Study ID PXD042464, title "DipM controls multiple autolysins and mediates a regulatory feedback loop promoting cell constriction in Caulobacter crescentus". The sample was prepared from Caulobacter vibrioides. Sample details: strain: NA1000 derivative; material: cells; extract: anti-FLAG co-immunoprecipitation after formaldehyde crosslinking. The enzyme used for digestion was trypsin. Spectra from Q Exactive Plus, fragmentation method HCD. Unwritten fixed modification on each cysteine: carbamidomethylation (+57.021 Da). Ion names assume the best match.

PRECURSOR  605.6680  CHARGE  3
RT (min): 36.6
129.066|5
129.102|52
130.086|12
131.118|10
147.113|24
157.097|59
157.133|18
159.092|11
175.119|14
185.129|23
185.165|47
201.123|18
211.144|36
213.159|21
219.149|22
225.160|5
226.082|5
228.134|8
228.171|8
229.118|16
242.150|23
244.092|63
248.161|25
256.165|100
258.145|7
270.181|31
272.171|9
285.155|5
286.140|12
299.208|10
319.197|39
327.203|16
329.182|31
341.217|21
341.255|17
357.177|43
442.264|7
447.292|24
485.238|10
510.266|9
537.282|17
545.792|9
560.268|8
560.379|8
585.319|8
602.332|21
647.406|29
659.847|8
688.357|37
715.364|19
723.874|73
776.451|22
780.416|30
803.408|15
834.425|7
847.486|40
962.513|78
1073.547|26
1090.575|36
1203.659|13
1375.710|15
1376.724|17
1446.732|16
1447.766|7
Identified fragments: 147.113 [y1 +K] | 248.161 [y2 +T] | 319.197 [y3 +A] | 447.292 [y4 +K] | 560.379 [y5 +L] | 647.406 [y6 +S] | 776.451 [y7 +E] | 847.486 [y8 +A] | 962.513 [y9 +D] | 1090.575 [y10 +Q] | 545.792 [y10^2] | 1203.659 [y11 +L] | 602.332 [y11^2] | 659.847 [y12^2 +D] | 1375.710 [y13 +G] | 688.357 [y13^2] | 1446.732 [y14 +A] | 723.874 [y14^2] | 780.416 [y15^2 +I] | 157.097 [b2 +VG] | 256.165 [b3 +V] | 130.086 [y1-NH3] | 1073.547 [y10-NH3] | 537.282 [y10-NH3^2] | 715.364 [y14-NH3^2] | 129.102 [a2] | 228.171 [a3] | 129.066 [internal AG] | 157.133 [internal IA-CO] | 185.129 [internal IA] | 185.165 [internal VI-CO] | 201.123 [internal SL] | 213.159 [internal VI] | 229.118 [internal DL] | 242.150 [internal LQ] | 244.092 [internal QD] | 270.181 [internal GVI] | 286.140 [internal GDL] | 341.217 [internal GVIA] | 357.177 [internal DLQ] | 1376.724 [y13+i]
Call: VGVIAGDLQDAESLKATK 0.99
PTMs: none
Chemical formula: C78H135N21O28
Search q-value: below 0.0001
From protein: NADH-quinone oxidoreductase (nuoG, A0A0H3C8S6)
Protein positions: 308-325
Observed mass: 1813.982 Da
Order taken from the database: V1-G2